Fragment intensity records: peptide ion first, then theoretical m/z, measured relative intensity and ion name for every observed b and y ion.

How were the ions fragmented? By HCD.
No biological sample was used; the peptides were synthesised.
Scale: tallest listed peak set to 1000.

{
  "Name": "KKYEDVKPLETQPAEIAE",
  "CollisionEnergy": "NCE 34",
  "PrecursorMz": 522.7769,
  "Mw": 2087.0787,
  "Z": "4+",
  "mz": [129.102, 148.060, 219.098, 257.197, 332.182, 420.261, 444.578, 487.265, 519.615, 543.294, 549.303, 551.319, 586.309, 615.840, 629.314, 663.351, 664.330, 666.364, 712.885, 730.393, 763.398, 778.920, 814.438, 878.959, 891.493, 935.501],
  "y": [250, 1000, 350, 50, 10, 20, 50, 110, 30, 20, 20, 40, 10, 80, 60, 50, 70, 100, 40, 440, 90, 20, 140, 220, 30, 20],
  "annotation": ["b2++", "y1", "y2", "b2", "y3", "b3", "b11+++", "b12+++", "b13+++", "b14+++", "b4", "b9++", "b15+++", "b10++", "y6", "y12++", "b5", "b11++", "y13++", "b12++", "b6", "b13++", "b14++", "b15++", "b7", "b16++"]
}

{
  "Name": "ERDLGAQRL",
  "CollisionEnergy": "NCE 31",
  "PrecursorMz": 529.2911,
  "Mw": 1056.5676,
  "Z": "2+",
  "mz": [132.102, 286.151, 288.203, 401.178, 416.262, 463.744, 464.770, 487.299, 544.320, 571.283, 642.321, 657.404, 770.379, 772.431],
  "y": [60, 200, 60, 370, 80, 760, 1000, 100, 590, 110, 320, 470, 270, 500],
  "annotation": ["y1", "b2", "y2", "b3", "y3", "b8++", "y8++", "y4", "y5", "b5", "b6", "y6", "b7", "y7"]
}

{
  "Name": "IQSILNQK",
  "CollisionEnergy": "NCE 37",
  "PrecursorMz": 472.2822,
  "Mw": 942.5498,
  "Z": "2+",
  "mz": [147.113, 242.150, 275.171, 329.182, 389.214, 502.298, 615.382, 702.414, 830.473],
  "y": [350, 410, 340, 220, 1000, 860, 140, 770, 100],
  "annotation": ["y1", "b2", "y2", "b3", "y3", "y4", "y5", "y6", "y7"]
}

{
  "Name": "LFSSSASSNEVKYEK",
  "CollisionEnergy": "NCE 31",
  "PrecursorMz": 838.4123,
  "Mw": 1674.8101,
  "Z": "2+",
  "mz": [147.113, 261.160, 276.155, 348.192, 435.224, 439.219, 542.269, 567.314, 577.788, 593.293, 621.304, 664.820, 666.382, 708.336, 781.870, 795.425, 909.468, 996.500, 1010.443, 1083.532, 1109.511, 1154.569, 1237.606, 1241.601, 1328.633, 1400.669, 1415.665, 1529.712],
  "y": [264, 847, 181, 306, 28, 472, 56, 514, 56, 28, 153, 306, 222, 1000, 472, 69, 167, 375, 28, 917, 56, 500, 28, 431, 319, 56, 750, 42],
  "annotation": ["y1", "b2", "y2", "b3", "b4", "y3", "y9++", "y4", "y10++", "b6", "y11++", "y12++", "y5", "y13++", "y14++", "y6", "y7", "y8", "b10", "y9", "b11", "y10", "b12", "y11", "y12", "b13", "y13", "b14"]
}

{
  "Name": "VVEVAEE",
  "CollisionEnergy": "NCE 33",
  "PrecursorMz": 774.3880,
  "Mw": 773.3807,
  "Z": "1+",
  "mz": [148.060, 199.144, 277.103, 328.187, 348.140, 427.255, 447.209, 498.292, 576.251, 627.335, 675.320],
  "y": [40, 350, 100, 1000, 100, 300, 100, 180, 40, 70, 10],
  "annotation": ["y1", "b2", "y2", "b3", "y3", "b4", "y4", "b5", "y5", "b6", "y6"]
}

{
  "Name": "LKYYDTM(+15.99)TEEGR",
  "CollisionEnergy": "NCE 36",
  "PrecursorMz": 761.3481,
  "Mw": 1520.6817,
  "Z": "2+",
  "mz": [175.119, 232.140, 242.186, 361.183, 405.250, 490.226, 568.313, 591.273, 704.806, 738.309, 839.356, 954.383, 1117.447, 1280.510],
  "y": [212, 576, 1000, 394, 879, 212, 61, 364, 182, 121, 576, 545, 727, 697],
  "annotation": ["y1", "y2", "b2", "y3", "b3", "y4", "b4", "y5", "y11++", "y6", "y7", "y8", "y9", "y10"]
}

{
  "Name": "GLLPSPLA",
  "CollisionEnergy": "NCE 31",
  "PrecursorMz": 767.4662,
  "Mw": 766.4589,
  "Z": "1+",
  "mz": [171.113, 203.139, 284.197, 300.192, 381.250, 387.224, 468.282, 484.277, 565.334, 597.361, 678.419],
  "y": [50, 40, 80, 1000, 40, 120, 30, 610, 20, 80, 20],
  "annotation": ["b2", "y2", "b3", "y3", "b4", "y4", "b5", "y5", "b6", "y6", "b7"]
}

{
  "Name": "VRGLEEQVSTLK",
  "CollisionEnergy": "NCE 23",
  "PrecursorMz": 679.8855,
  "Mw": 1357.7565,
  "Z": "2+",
  "mz": [147.113, 256.177, 260.197, 361.245, 406.717, 448.277, 456.251, 547.345, 550.291, 555.325, 606.833, 675.404, 684.367, 804.446, 812.426, 911.495, 998.527, 1099.574, 1103.594, 1212.658],
  "y": [830, 240, 520, 360, 220, 470, 430, 80, 60, 290, 50, 190, 280, 280, 420, 580, 300, 760, 400, 1000],
  "annotation": ["y1", "b2", "y2", "y3", "b7++", "y4", "b8++", "y5", "b10++", "b5", "b11++", "y6", "b6", "y7", "b7", "b8", "b9", "b10", "y10", "b11"]
}

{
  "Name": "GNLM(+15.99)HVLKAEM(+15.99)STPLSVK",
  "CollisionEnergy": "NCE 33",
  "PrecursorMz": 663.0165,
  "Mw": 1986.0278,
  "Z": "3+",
  "mz": [147.113, 172.072, 246.181, 285.156, 333.213, 490.771, 539.776, 543.350, 569.250, 603.824, 628.810, 644.398, 660.366, 668.318, 709.900, 722.850, 731.430, 778.429, 781.403, 851.947, 871.434, 878.465, 1007.508, 1078.545],
  "y": [1000, 638, 255, 383, 404, 85, 64, 617, 64, 213, 64, 106, 234, 298, 255, 64, 383, 447, 340, 170, 85, 213, 85, 383],
  "annotation": ["y1", "b2", "y2", "b3", "y3", "b9++", "y10++", "y5", "b5", "y11++", "b11++", "y6", "y12++", "b6", "y13++", "b13++", "y7", "y14++", "b7", "y15++", "b16++", "y8", "y9", "y10"]
}

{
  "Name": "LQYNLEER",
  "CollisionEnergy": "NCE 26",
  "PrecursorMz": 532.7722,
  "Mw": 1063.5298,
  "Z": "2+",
  "mz": [175.119, 242.150, 304.162, 405.213, 412.201, 433.204, 476.230, 546.288, 660.331, 823.394, 951.453],
  "y": [30, 440, 60, 30, 10, 70, 70, 60, 160, 1000, 60],
  "annotation": ["y1", "b2", "y2", "b3", "y6++", "y3", "y7++", "y4", "y5", "y6", "y7"]
}

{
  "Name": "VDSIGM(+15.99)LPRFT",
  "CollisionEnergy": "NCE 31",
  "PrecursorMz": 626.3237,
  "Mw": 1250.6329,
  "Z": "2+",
  "mz": [215.103, 267.134, 302.135, 419.218, 423.235, 475.760, 519.276, 520.288, 619.276, 633.372, 780.407, 837.429, 950.513, 1037.545, 1152.572],
  "y": [310, 10, 290, 10, 50, 20, 20, 540, 20, 220, 140, 1000, 110, 170, 90],
  "annotation": ["b2", "y2", "b3", "y7++", "y3", "y8++", "y9++", "y4", "b6", "y5", "y6", "y7", "y8", "y9", "y10"]
}

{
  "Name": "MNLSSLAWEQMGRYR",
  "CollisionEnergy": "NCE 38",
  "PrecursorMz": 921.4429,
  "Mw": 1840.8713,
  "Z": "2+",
  "mz": [175.119, 246.091, 338.182, 359.175, 446.207, 494.283, 533.239, 551.305, 563.267, 598.785, 655.327, 682.345, 698.843, 742.359, 798.901, 810.404, 855.923, 903.439, 939.447, 1125.526, 1196.563, 1309.647, 1396.679, 1483.711],
  "y": [270, 1000, 110, 260, 30, 20, 40, 50, 60, 40, 60, 60, 40, 70, 80, 80, 30, 20, 80, 80, 120, 30, 40, 60],
  "annotation": ["y1", "b2", "y2", "b3", "b4", "y3", "b5", "y4", "y8++", "y9++", "y10++", "y5", "y11++", "y12++", "y13++", "y6", "y14++", "b8", "y7", "y8", "y9", "y10", "y11", "y12"]
}

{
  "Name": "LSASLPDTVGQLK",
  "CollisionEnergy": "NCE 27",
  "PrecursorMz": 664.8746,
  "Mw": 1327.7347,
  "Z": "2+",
  "mz": [201.123, 260.197, 272.160, 359.193, 429.240, 445.277, 472.277, 485.782, 544.345, 645.393, 760.420, 857.473, 970.557, 1057.589, 1128.626, 1215.658],
  "y": [60, 10, 20, 120, 90, 60, 60, 30, 10, 40, 20, 1000, 80, 100, 70, 30],
  "annotation": ["b2", "y2", "b3", "b4", "y8++", "y4", "b5", "y9++", "y5", "y6", "y7", "y8", "y9", "y10", "y11", "y12"]
}

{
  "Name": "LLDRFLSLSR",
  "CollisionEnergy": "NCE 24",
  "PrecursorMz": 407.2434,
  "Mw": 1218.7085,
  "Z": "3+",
  "mz": [175.119, 227.175, 262.151, 375.235, 439.764, 462.267, 497.277, 553.819, 575.351, 645.372, 722.420, 758.456, 845.488],
  "y": [20, 40, 40, 50, 120, 190, 980, 1000, 20, 60, 20, 20, 10],
  "annotation": ["y1", "b2", "y2", "y3", "y7++", "y4", "y8++", "y9++", "y5", "b5", "y6", "b6", "b7"]
}